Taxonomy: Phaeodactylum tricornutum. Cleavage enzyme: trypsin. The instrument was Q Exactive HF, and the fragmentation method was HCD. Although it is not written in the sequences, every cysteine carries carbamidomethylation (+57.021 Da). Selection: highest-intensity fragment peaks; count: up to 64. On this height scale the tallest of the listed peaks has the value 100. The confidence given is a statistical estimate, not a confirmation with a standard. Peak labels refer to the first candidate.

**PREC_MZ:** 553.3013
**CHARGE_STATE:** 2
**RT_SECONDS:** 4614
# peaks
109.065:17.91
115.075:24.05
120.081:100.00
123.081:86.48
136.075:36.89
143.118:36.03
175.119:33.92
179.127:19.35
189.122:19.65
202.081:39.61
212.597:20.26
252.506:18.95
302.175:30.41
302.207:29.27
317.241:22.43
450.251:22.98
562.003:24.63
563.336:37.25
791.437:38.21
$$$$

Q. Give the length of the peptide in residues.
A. The peptide has 11 residues.

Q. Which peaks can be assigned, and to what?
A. y1 175.119, y4 450.251, y5 563.336, y7 791.437, b3 202.081, imm. F 120.081

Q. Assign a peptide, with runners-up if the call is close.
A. SGGLEVLAGFR
Confidence: very high, 99%

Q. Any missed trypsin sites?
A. No.

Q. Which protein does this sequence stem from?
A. Beta-adaptin appendage C-terminal subdomain domain-containing protein (PtAP1/2beta, B7S4C6), residues 658 to 668.

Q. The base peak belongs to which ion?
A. What appears at m/z 120.081 is imm. F, namely the immonium ion of phenylalanine.